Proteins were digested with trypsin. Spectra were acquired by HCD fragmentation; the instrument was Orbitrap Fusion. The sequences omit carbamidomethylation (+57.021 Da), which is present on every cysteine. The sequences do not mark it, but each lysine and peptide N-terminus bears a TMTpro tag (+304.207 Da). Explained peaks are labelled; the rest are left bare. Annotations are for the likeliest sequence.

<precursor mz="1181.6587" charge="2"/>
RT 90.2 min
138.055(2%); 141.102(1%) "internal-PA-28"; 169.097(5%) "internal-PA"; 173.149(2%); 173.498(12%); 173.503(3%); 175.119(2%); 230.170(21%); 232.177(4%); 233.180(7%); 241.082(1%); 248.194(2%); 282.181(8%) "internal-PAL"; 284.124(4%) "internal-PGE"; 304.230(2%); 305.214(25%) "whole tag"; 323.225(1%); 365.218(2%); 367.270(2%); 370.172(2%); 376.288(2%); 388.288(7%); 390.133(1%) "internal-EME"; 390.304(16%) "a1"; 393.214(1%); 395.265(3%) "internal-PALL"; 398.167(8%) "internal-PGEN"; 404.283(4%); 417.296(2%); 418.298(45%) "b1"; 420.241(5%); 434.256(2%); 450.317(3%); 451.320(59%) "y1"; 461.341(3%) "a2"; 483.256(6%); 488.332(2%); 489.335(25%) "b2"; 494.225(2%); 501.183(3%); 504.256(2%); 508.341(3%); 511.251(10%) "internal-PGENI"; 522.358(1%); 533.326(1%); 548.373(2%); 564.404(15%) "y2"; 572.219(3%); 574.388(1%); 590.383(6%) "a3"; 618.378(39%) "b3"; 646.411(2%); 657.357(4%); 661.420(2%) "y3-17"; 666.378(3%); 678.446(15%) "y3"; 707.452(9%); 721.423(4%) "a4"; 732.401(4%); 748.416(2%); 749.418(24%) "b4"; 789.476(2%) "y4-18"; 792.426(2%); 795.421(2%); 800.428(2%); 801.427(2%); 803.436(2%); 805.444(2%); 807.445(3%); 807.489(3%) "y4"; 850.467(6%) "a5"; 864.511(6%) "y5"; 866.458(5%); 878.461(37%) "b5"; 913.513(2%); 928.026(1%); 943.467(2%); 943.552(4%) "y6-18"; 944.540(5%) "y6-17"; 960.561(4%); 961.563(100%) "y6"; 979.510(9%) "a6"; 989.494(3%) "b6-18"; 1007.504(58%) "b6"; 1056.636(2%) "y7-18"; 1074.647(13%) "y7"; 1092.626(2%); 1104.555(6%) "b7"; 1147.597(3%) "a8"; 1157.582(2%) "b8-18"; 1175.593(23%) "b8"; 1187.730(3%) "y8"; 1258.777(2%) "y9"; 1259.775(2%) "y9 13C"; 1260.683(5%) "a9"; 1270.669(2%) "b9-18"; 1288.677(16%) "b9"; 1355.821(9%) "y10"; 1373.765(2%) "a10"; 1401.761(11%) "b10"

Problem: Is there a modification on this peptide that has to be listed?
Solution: No modifications to list.

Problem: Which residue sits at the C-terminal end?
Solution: The residue is lysine (K).

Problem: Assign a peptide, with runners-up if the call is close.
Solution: LAEMEEPALLPGENIK
P(correct): 99%

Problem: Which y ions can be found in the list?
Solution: y1, y2, y3, y4, y5, y6, y7, y8, y9 and y10.

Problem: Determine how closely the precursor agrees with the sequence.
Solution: The computed m/z is 1181.6628; the error is therefore -3.5 ppm.

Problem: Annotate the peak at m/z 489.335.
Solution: The ion b2 gives the peak at m/z 489.335; it corresponds to the first 2 residues (LA), charge 1+.

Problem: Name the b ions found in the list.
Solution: b1, b2, b3, b4, b5, b6, b7, b8, b9 and b10.